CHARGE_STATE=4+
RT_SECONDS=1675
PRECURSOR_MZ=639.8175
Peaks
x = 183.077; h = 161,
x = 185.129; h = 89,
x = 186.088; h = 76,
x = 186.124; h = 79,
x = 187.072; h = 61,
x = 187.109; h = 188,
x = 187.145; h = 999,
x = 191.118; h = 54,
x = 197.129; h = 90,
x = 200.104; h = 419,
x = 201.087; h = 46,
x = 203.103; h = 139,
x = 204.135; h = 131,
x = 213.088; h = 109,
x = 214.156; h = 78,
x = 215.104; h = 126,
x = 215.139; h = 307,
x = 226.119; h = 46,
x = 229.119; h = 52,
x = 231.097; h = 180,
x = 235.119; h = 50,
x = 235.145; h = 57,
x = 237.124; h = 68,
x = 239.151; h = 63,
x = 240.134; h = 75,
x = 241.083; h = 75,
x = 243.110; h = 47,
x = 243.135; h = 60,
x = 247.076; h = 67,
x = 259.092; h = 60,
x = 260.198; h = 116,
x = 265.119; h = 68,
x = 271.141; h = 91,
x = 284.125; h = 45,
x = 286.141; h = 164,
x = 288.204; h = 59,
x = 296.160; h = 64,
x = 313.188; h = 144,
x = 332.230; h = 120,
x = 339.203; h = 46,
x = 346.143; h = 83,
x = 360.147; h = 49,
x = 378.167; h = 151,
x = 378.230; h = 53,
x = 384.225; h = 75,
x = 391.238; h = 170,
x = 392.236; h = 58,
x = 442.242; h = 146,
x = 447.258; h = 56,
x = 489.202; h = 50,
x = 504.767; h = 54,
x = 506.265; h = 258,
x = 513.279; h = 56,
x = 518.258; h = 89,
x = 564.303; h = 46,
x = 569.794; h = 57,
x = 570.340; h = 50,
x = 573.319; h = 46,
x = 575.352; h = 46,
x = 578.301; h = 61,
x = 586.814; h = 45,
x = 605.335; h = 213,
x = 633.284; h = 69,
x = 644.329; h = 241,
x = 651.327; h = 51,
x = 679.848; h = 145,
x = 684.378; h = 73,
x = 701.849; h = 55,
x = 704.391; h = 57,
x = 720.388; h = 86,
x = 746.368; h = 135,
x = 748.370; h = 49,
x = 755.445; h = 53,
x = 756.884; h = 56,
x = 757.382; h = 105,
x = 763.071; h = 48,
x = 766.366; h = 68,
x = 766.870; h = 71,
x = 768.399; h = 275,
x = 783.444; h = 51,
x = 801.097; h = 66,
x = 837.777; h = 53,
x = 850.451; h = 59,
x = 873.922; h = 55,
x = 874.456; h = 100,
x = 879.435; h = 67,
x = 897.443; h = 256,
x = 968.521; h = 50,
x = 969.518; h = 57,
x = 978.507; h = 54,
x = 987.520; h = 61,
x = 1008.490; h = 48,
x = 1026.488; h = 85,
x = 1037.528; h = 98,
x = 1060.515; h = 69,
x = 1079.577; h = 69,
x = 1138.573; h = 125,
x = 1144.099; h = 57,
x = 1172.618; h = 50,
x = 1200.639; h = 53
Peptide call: VRADKNVNAGFN[Deamidated]AATEEYVDMIK
Certainty: 98%
Modifications: deamidation on N12 | Formula: C110H174N30O38S | Mass error: +3.2 ppm | Matched intensity: 30% | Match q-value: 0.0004 | Protein: Chaperonin GroEL (groEL, A0A0K2G9S5) | Organism: Nitrospira moscoviensis | Residues whose order the peaks leave open: V1-D4, N8-A9, A14-T15, I22-K23
Fragment annotation: b2-NH3 (239.15), int(NAG) (243.11), y2 (260.20), int(VDM) (346.14), int(YVD) (378.17), y3 (391.24), b4 (442.24), b10-NH3 2+ (504.77), y4 (506.27), b10 2+ (513.28), b5 (570.34), b11-NH3 2+ (578.30), b11 2+ (586.81), y5 (605.34), b12 2+ (644.33), b13 2+ (679.85), b6 (684.38), b15-H2O 2+ (756.88), b15-NH3 2+ (757.38), y6 (768.40), b7 (783.44), y7-H2O (879.44), y7 (897.44), b9 (968.52), b9 isotope (969.52), y8 (1026.49), b11 (1172.62)

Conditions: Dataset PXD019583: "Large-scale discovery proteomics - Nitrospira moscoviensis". The biological source of the sample is Nitrospira moscoviensis. Recorded for this sample: strain: M-1; genome: NZ_CP011801.1; material: cells; medium: NOB mineral salts medium with nitrite; setting: membrane bioreactor, steady state; extract: membrane protein fraction (DDM solubilised). Proteolytic enzyme: trypsin. The data come from Q Exactive.